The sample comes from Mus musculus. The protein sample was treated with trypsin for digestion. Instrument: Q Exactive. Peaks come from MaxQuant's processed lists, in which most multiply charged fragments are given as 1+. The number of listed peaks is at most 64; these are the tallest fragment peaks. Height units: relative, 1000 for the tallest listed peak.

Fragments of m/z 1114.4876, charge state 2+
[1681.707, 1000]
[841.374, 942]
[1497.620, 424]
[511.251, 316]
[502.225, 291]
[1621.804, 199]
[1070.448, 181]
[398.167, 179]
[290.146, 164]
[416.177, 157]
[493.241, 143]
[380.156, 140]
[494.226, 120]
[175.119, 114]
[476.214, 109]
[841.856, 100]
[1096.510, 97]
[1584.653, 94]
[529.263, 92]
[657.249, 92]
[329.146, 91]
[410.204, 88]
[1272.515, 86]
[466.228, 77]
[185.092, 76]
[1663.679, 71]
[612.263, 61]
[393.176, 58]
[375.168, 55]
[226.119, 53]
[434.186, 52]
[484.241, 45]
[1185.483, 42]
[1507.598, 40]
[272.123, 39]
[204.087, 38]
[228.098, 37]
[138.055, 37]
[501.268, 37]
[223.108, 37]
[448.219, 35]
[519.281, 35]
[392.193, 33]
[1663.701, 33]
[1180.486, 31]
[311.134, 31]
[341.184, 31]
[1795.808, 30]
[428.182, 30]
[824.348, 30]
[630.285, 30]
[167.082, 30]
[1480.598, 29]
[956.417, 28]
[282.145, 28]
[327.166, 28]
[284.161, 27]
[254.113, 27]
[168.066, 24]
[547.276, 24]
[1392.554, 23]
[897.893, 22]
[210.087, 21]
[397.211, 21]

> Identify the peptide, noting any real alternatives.
GSTTSIPSPQSDGGDPNQPDDR
ID confidence: 0.99

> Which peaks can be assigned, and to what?
167.082 (internal PS-H2O), 175.119 (y1), 185.092 (internal PS), 226.119 (internal PQ), 228.098 (b3-H2O), 282.145 (internal PSP), 290.146 (y2), 329.146 (b4-H2O), 410.204 (internal PSPQ), 416.177 (b5-H2O), 434.186 (b5), 502.225 (y4), 519.281 (a6), 529.263 (b6-H2O), 547.276 (b6), 612.263 (internal PSPQSD), 630.285 (y5), 824.348 (y7-NH3), 841.374 (y7), 897.893 (y17^2), 956.417 (y8), 1070.448 (y10), 1185.483 (y11), 1272.515 (y12), 1480.598 (y14-NH3), 1497.620 (y14), 1584.653 (y15), 1663.701 (y16-H2O), 1681.707 (y16)

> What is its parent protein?
Nucleotidyltransferase MB21D2 (Mb21d2, Q8C525), residues 369 to 390.